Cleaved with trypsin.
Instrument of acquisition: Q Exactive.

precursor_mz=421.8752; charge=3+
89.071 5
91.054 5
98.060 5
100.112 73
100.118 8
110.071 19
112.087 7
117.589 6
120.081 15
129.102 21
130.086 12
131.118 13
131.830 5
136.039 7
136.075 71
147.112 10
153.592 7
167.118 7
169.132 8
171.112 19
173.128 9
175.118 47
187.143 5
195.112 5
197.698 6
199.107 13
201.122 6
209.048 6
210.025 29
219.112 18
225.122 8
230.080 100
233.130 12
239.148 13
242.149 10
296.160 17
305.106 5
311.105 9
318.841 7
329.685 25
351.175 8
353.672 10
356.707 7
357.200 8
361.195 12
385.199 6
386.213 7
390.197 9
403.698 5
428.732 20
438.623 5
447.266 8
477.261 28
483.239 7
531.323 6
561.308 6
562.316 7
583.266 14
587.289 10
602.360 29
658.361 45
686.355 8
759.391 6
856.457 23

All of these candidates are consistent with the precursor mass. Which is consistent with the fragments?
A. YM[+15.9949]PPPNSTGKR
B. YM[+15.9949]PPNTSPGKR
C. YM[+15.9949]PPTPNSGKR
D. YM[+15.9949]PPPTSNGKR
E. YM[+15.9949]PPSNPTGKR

YM[+15.9949]PPTPNSGKR, labeled C. Ion types: b and y; matched: 5 for A, 5 for B, 9 for C, 6 for D and 5 for E.

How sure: 99%
Fragment ions: 112.087 Imm-R-NH3, 136.075 Imm-Y, 175.118 y1, 296.160 internal-PPT, 311.105 b2, 329.685 y6++, 428.732 y8++, 447.266 y4, 477.261 y9++, 561.308 y5, 658.361 y6, 856.457 y8